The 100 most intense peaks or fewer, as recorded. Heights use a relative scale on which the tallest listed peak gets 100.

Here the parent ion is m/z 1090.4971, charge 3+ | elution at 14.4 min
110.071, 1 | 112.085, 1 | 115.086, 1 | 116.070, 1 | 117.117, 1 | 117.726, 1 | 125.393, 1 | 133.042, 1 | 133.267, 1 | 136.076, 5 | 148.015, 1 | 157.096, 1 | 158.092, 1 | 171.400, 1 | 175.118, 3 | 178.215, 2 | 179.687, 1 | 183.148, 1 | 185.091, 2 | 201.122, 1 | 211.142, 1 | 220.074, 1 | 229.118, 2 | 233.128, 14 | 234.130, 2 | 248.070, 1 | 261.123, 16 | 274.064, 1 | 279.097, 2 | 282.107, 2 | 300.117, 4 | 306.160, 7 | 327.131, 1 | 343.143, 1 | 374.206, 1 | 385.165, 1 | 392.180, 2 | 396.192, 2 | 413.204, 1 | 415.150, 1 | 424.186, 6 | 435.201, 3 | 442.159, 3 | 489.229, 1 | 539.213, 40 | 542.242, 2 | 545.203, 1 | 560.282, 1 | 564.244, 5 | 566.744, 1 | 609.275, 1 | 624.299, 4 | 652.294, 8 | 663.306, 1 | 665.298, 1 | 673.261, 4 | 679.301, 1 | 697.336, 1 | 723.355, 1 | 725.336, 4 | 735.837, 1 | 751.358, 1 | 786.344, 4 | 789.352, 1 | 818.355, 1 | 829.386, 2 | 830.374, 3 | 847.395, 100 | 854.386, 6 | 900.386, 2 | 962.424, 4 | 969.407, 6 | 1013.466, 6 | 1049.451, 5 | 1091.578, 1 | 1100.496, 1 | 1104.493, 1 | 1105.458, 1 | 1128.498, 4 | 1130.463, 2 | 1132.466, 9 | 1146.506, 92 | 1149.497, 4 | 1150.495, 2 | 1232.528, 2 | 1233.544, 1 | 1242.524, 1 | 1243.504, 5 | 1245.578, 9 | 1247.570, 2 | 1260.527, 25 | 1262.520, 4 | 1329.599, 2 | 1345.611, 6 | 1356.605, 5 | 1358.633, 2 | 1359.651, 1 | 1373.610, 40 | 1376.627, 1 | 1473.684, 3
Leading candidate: C[Carbamidomethyl]SIGGIHEDYQLPYYDLVPSDPSVEEMR - almost certain, 99%
Modifications: carbamidomethylation on C1
Elemental formula: C143H213N35O49S2
Calculated monoisotopic mass: 3268.4693 Da
Precursor mass error: +0.1 ppm
Intensity explained: 86%
Bond coverage: 19 of 27
Neutral mass: 3268.469 Da
Peak annotations:
immonium H 110.071
immonium R-NH3 112.085
a1 133.042
immonium Y 136.076
int PS-CO 157.096
y1-NH3 158.092
y1 175.118
int LP-CO 183.148
int PS 185.091
int SI 201.122
int LP 211.142
a2 220.074
int DL 229.118
int PY-CO 233.128
int PY-CO 13C 234.130
b2 248.070
int PY 261.123
int DY 279.097
int PSD-H2O 282.107
int PSD 300.117
y2 306.160
int YY 327.131
b3-H2O 343.143
int LPY 374.206
int YDL 392.180
int PSVE 413.204
int PYY 424.186
y3 435.201
int YYD 442.159
int PYYD 539.213
int PSVEE 542.242
y4 564.244
b10²⁺ 566.744
int PYYDL 652.294
y5 663.306
b7 725.336
b13²⁺ 735.837
y7-H2O 829.386
y7-NH3 830.374
y7 847.395
b8 854.386
y8 962.424
b9 969.407
y9 1049.451
y10-H2O 1128.498
b10 1132.466
y10 1146.506
a11 1232.528
b11-H2O 1242.524
b11-NH3 1243.504
y11 1245.578
b11 1260.527
a12 1345.611
b12 1373.610
y13 1473.684

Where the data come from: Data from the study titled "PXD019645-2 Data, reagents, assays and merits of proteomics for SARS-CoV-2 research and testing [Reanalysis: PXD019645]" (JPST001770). Protease: trypsin. Mass spectrometer used: Orbitrap Fusion Lumos.